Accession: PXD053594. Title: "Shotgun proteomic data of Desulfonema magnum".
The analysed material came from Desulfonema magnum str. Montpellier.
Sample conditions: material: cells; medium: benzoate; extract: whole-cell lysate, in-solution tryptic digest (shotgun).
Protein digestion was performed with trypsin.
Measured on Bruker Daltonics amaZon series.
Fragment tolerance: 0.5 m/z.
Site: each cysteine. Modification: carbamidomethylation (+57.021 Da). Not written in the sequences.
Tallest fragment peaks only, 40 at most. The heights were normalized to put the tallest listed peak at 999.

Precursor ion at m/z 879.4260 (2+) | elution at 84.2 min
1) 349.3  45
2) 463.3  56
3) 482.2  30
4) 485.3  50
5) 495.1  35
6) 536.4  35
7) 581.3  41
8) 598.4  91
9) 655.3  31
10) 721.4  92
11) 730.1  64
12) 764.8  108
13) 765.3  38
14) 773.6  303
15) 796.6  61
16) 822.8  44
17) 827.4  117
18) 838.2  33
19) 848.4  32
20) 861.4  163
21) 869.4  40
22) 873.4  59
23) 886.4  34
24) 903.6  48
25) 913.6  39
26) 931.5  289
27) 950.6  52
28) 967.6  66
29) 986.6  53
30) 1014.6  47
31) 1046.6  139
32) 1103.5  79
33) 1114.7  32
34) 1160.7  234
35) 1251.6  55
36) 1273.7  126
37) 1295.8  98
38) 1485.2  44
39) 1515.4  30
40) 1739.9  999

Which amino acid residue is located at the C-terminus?
Lysine (K)

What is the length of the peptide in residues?
17 residues long.

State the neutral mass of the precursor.
1756.837 Da, calculated as (m/z − 1.00728) × 2.

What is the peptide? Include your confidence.
IVSGQLGGDGTFYNTTK
Chance of being right: 0.99

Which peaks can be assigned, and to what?
349.3: y3+, 463.3: y4+, 931.5: y8+, 1046.6: y9+, 1103.5: y10+, 1160.7: y11+, 1273.7: y12+, 730.1: y14++, 485.3: b5+, 598.4: b6+, 655.3: b7+, 827.4: b9+, 1295.8: b13+, 913.6: y8-H2O+, 967.6: b11-H2O+, 1114.7: b12-H2O+, 764.8: y15-H2O++ or y15-NH3++, 773.6: y6+ or y15++

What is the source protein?
Elongation factor G (fusA2, A0A975GQC8), residues 326 to 342.

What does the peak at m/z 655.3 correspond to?
At m/z 655.3 the ion is b7+, which denotes the first 7 residues (IVSGQLG), charge 1+.

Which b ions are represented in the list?
b5, b6, b7, b9 and b13.